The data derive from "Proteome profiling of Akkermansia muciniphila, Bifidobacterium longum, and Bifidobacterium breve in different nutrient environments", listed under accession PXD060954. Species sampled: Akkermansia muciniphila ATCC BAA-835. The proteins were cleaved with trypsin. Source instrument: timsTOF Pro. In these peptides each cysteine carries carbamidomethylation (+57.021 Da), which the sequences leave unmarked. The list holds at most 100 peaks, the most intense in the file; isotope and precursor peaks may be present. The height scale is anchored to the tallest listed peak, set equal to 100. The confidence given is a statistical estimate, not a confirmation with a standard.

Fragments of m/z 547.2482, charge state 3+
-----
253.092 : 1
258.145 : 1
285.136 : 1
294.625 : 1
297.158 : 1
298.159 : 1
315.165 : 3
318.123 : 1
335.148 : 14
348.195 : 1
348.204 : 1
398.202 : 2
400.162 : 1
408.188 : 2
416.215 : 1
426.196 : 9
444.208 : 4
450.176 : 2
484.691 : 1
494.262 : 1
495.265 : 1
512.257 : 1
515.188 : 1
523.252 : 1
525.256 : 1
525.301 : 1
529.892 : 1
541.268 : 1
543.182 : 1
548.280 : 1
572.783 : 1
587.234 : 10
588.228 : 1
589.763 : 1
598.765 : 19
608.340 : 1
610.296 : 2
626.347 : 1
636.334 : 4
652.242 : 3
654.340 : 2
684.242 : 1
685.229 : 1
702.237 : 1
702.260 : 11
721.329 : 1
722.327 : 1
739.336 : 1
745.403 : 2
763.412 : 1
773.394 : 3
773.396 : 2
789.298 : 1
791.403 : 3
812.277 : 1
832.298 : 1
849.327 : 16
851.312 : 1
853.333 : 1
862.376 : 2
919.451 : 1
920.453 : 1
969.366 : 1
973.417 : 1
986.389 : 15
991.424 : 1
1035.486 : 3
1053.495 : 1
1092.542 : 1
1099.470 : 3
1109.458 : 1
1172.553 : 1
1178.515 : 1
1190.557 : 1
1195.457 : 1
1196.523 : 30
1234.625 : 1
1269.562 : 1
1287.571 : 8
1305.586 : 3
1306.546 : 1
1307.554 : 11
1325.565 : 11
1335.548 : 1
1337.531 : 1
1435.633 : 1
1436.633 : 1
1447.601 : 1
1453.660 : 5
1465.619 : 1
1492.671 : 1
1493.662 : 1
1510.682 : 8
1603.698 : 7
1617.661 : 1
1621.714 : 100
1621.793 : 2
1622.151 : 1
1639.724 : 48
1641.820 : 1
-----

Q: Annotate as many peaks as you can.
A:
- y2, 335.15
- y3, 450.18
- y4, 587.23
- y5, 702.26
- y6, 849.33
- y7, 986.39
- y8, 1099.47
- y9, 1196.52
- y9^2+, 598.77
- y10, 1325.57
- y11, 1453.66
- y12, 1510.68
- b3, 315.17
- b4, 444.21
- b6, 654.34
- b7, 791.40
- b9, 1053.50
- b10, 1190.56
- b11, 1305.59
- b12, 1465.62
- y2-NH3, 318.12
- y5-NH3, 685.23
- y6-NH3, 832.30
- y7-NH3, 969.37
- y7-H2O^2+, 484.69
- y9-H2O, 1178.52
- y9-H2O^2+, 589.76
- y10-H2O, 1307.55
- y12-H2O, 1492.67
- b3-H2O, 297.16
- b4-H2O, 426.20
- b5-H2O, 523.25
- b6-H2O, 636.33
- b7-H2O, 773.39
- b9-H2O, 1035.49
- b10-H2O, 1172.55
- b11-H2O, 1287.57
- b12-H2O, 1447.60
- a4, 416.22
- a6, 626.35
- a7, 763.41
- parent, 1639.72
- int DH, 253.09
- int KE, 258.15
- int HF, 285.14
- int PIH, 348.20
- int HFD, 400.16
- int FDHD, 515.19
- int PIHFD, 610.30
- y12-H2O M+1, 1493.66

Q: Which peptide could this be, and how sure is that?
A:
- EGKEPIHFDHDCR (confidence 0.99)

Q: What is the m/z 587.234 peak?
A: The signal at m/z 587.234 is annotated y4: the last 4 residues (HDCR), charge 1+.

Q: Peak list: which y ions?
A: y2, y3, y4, y5, y6, y7, y8, y9, y10, y11 and y12.